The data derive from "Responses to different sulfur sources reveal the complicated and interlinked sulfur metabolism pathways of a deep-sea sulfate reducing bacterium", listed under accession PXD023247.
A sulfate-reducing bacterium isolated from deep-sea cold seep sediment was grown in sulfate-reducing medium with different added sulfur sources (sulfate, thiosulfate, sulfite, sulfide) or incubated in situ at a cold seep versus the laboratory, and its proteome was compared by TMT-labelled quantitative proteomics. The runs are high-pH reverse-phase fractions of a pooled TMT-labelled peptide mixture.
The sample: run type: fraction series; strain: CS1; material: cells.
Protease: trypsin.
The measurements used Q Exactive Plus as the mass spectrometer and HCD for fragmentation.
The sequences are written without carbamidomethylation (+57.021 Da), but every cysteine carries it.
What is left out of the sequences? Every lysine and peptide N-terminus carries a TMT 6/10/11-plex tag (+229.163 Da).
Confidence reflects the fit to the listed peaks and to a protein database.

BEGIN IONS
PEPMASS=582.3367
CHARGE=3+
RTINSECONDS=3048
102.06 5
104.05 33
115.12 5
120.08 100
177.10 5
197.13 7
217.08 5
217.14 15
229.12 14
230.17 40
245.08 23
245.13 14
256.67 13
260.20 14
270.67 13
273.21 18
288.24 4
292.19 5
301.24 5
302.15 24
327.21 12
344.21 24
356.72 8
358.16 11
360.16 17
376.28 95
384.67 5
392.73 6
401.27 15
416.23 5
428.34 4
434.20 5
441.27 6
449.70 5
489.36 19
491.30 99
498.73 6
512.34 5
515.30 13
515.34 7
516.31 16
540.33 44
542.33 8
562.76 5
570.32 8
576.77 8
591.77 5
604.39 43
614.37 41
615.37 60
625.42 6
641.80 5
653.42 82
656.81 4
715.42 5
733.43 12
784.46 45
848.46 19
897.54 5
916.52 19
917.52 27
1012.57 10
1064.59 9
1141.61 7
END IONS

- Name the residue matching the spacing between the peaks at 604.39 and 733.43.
  Observed 129.04, residue mass 129.04, matched to glutamate (E).

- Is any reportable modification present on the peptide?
  The answer is no.

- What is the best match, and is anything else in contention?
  {"NPVIMLDEIDK": "confident, 99%"}

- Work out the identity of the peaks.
  102.06 (immonium E), 104.05 (immonium M), 197.13 (int PV), 217.08 (int DE-CO), 217.14 (int IM-CO), 229.12 (int LD), 230.17 (cleaved tag), 245.08 (int DE), 245.13 (int IM), 344.21 (b1), 358.16 (int LDE), 360.16 (int MLD), 376.28 (y1), 441.27 (b2), 491.30 (y2), 512.34 (a3), 540.33 (b3), 604.39 (y3), 625.42 (a4), 653.42 (b4), 715.42 (y4-H2O), 733.43 (y4), 784.46 (b5), 848.46 (y5), 897.54 (b6), 1012.57 (b7), 1141.61 (b8)